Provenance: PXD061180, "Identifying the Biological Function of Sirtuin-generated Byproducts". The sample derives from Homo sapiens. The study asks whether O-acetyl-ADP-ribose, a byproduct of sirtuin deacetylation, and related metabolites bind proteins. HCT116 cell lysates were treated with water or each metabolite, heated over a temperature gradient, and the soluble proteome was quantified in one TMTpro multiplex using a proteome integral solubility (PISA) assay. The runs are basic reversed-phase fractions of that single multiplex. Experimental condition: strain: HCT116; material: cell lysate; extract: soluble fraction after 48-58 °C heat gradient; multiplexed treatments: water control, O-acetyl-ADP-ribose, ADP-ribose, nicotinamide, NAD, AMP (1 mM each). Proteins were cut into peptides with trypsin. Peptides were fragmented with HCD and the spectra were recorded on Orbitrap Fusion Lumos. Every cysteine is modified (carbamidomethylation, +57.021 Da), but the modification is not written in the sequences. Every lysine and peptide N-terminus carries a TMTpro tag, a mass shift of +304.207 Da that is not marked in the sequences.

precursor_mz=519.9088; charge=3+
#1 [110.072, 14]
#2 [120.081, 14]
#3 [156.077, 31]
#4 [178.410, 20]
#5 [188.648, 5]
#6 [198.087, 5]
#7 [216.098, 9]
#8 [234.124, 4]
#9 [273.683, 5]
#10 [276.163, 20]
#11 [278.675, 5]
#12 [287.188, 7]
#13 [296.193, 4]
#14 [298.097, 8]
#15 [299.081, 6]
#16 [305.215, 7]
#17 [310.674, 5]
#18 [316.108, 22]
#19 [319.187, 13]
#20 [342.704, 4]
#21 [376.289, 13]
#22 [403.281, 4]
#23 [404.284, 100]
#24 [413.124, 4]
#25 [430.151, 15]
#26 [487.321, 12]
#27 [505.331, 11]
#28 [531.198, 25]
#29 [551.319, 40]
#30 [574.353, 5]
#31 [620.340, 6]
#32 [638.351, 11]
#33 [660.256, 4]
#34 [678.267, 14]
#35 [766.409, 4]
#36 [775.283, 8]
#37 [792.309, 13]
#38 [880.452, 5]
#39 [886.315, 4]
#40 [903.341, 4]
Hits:
- VM(+15.99)SQNFTNCH (very high)
Modified residues: oxidation on M2
Calculated mass: 1556.7036 Da
Precursor error: +0.6 ppm
Intensity explained: 77%
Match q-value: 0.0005
From protein: Ras GTPase-activating protein-binding protein 1 (G3BP1, Q13283)
Residues: 65-74
Specificity: one end was not made by the enzyme
Explained peaks:
#1 [110.072, 14] <Imm-H>
#2 [120.081, 14] <Imm-F>
#3 [156.077, 31] <y1>
#4 [178.410, 20] <n/a>
#5 [188.648, 5] <n/a>
#6 [198.087, 5] <SQ-H2O internal>
#7 [216.098, 9] <SQ internal>
#8 [234.124, 4] <n/a>
#9 [273.683, 5] <n/a>
#10 [276.163, 20] <n/a>
#11 [278.675, 5] <n/a>
#12 [287.188, 7] <n/a>
#13 [296.193, 4] <n/a>
#14 [298.097, 8] <y2-H2O>
#15 [299.081, 6] <n/a>
#16 [305.215, 7] <intact tag>
#17 [310.674, 5] <n/a>
#18 [316.108, 22] <y2>
#19 [319.187, 13] <n/a>
#20 [342.704, 4] <n/a>
#21 [376.289, 13] <a1>
#22 [403.281, 4] <n/a>
#23 [404.284, 100] <b1>
#24 [413.124, 4] <y3-NH3>
#25 [430.151, 15] <y3>
#26 [487.321, 12] <b2-CH4SO>
#27 [505.331, 11] <n/a>
#28 [531.198, 25] <y4>
#29 [551.319, 40] <b2>
#30 [574.353, 5] <b3-CH4SO>
#31 [620.340, 6] <b3-H2O>
#32 [638.351, 11] <b3>
#33 [660.256, 4] <y5-H2O>
#34 [678.267, 14] <y5>
#35 [766.409, 4] <b4>
#36 [775.283, 8] <y6-NH3>
#37 [792.309, 13] <y6>
#38 [880.452, 5] <b5>
#39 [886.315, 4] <n/a>
#40 [903.341, 4] <y7-NH3>